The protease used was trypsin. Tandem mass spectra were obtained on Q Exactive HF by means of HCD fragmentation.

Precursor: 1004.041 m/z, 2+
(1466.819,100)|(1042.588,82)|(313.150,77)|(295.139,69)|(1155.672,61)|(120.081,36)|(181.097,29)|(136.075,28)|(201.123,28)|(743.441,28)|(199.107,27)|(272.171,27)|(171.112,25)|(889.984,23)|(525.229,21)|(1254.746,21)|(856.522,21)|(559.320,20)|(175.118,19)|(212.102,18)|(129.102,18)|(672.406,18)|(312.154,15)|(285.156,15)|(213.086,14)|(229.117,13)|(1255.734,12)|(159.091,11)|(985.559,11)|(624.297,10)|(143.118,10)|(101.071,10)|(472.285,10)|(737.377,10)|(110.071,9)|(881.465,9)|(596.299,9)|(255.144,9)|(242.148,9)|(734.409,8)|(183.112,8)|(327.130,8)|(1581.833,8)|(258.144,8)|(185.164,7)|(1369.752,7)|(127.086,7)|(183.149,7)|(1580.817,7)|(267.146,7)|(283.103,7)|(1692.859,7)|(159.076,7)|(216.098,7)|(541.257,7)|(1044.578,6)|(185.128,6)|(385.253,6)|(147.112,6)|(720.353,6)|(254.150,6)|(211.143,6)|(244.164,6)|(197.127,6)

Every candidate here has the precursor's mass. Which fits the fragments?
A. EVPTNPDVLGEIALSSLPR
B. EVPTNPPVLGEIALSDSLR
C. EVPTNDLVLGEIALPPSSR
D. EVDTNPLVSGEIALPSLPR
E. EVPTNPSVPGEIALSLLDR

The answer is A, EVPTNPDVLGEIALSSLPR. Ion matches (b and y): 17 for A, 6 for B, 5 for C, 6 for D and 6 for E.

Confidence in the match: high
Matched peaks: y1 175.118, y2 272.171, y3 385.253, y4 472.285, y5 559.320, y6 672.406, y7 743.441, y8 856.522, y9 985.559, y10 1042.588, y11 1155.672, y12 1254.746, y13 1369.752, y14 1466.819, y17++ 889.984, b2 229.117, b5 541.257, y2-NH3 255.144, y17-NH3++ 881.465, a2 201.123, int. LG-CO 143.118, int. LG 171.112, int. PT-H2O 181.097, int. LP-CO 183.149, int. IA 185.128, int. VP 197.127, int. PT 199.107, int. LP 211.143, int. NP 212.102, int. PD 213.086, int. TN 216.098, int. PTN-H2O 295.139, int. PDV 312.154, int. PTN 313.150, int. NPD 327.130, int. PTNPD 525.229, int. PTNPDV 624.297